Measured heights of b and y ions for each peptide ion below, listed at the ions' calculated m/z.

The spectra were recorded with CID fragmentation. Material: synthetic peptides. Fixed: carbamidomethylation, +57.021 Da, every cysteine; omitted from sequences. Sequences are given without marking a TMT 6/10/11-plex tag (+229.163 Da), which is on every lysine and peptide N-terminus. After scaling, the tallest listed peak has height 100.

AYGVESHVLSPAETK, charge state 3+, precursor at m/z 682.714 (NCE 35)
> 376.276:7 "y(1)+"
> 387.732:6 "y(5)++"
> 431.248:2 "y(6)++"
> 464.271:4 "b(2)+"
> 477.323:12 "y(2)+"
> 487.251:3 "b(7)++"
> 487.790:71 "y(7)++"
> 521.292:2 "b(3)+"
> 536.785:100 "b(8)++"
> 593.327:52 "b(9)++"
> 606.366:11 "y(3)+"
> 620.361:3 "b(4)+"
> 636.843:86 "b(10)++"
> 649.369:11 "y(10)++"
> 713.891:1 "y(11)++"
> 720.888:3 "b(12)++"
> 749.403:12 "b(5)+"
> 774.456:91 "y(5)+"
> 785.409:7 "b(13)++"
> 835.933:3 "b(14)++"
> 836.435:16 "b(6)+"
> 861.488:46 "y(6)+"
> 973.494:6 "b(7)+"
> 974.572:39 "y(7)+"
> 1072.562:2 "b(8)+"
> 1073.640:6 "y(8)+"
> 1185.646:1 "b(9)+"
> 1272.679:2 "b(10)+"

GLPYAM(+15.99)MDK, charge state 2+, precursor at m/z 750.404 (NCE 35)
> 287.192:37 "b(1)+"
> 376.276:100 "y(1)+"
> 400.276:95 "b(2)+"
> 491.303:10 "y(2)+"
> 497.328:3 "b(3)+"
> 550.770:8 "y(7)++"
> 607.312:3 "y(8)++"
> 622.343:11 "y(3)+"
> 660.392:17 "b(4)+"
> 731.429:17 "b(5)+"
> 769.379:6 "y(4)+"
> 840.416:9 "y(5)+"
> 878.464:3 "b(6)+"
> 1003.479:4 "y(6)+"
> 1009.505:4 "b(7)+"
> 1100.532:66 "y(7)+"
> 1124.532:51 "b(8)+"
> 1213.616:3 "y(8)+"

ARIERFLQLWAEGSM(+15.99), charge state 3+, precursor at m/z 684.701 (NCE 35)
> 253.085:4 "y(2)+"
> 510.186:4 "y(5)+"
> 558.348:8 "b(7)++"
> 622.377:20 "b(8)++"
> 771.959:48 "b(10)++"
> 798.398:8 "y(13)++"
> 807.478:60 "b(11)++"
> 871.999:100 "b(12)++"
> 900.510:72 "b(13)++"
> 944.026:56 "b(14)++"

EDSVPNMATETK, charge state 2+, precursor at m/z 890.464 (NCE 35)
> 359.213:7 "b(1)+"
> 376.276:8 "y(1)+"
> 474.240:47 "b(2)+"
> 477.323:16 "y(2)+"
> 560.797:2 "y(8)++"
> 561.272:46 "b(3)+"
> 606.366:7 "y(3)+"
> 660.340:52 "b(4)+"
> 707.414:13 "y(4)+"
> 757.393:1 "b(5)+"
> 778.451:12 "y(5)+"
> 871.436:3 "b(6)+"
> 909.491:6 "y(6)+"
> 1002.476:6 "b(7)+"
> 1023.534:3 "y(7)+"
> 1073.513:6 "b(8)+"
> 1120.587:100 "y(8)+"
> 1174.561:2 "b(9)+"
> 1219.655:5 "y(9)+"
> 1303.604:6 "b(10)+"
> 1306.687:23 "y(10)+"
> 1404.651:4 "b(11)+"
> 1421.714:4 "y(11)+"

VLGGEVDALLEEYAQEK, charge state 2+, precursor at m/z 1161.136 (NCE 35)
> 329.239:3 "b(1)+"
> 376.276:16 "y(1)+"
> 442.323:11 "b(2)+"
> 499.344:6 "b(3)+"
> 505.318:10 "y(2)+"
> 556.366:8 "b(4)+"
> 633.377:12 "y(3)+"
> 685.408:32 "b(5)+"
> 704.414:15 "y(4)+"
> 769.401:2 "y(11)++"
> 784.477:16 "b(6)+"
> 867.477:25 "y(5)+"
> 899.504:100 "b(7)+"
> 970.541:27 "b(8)+"
> 996.520:28 "y(6)+"
> 997.020:9 "y(16)++"
> 1083.625:42 "b(9)+"
> 1125.562:32 "y(7)+"
> 1196.709:18 "b(10)+"
> 1238.647:32 "y(8)+"
> 1325.751:17 "b(11)+"
> 1351.731:15 "y(9)+"
> 1422.768:66 "y(10)+"
> 1454.794:17 "b(12)+"
> 1537.795:20 "y(11)+"
> 1617.857:10 "b(13)+"
> 1636.863:11 "y(12)+"
> 1688.894:7 "b(14)+"
> 1765.906:3 "y(13)+"
> 1816.953:4 "b(15)+"
> 1822.927:4 "y(14)+"
> 1879.949:14 "y(15)+"
> 1945.996:6 "b(16)+"
> 1993.033:12 "y(16)+"

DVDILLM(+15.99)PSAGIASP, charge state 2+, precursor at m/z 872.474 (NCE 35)
> 444.266:1 "b(2)+"
> 559.292:2 "b(3)+"
> 672.377:11 "b(4)+"
> 699.367:44 "y(8)+"
> 785.461:8 "b(5)+"
> 846.403:11 "y(9)+"
> 898.545:28 "b(6)+"
> 959.487:3 "y(10)+"
> 1045.580:100 "b(7)+"
> 1072.571:6 "y(11)+"
> 1229.665:2 "b(9)+"
> 1300.702:5 "b(10)+"
> 1357.724:2 "b(11)+"
> 1470.807:5 "b(12)+"
> 1541.845:2 "b(13)+"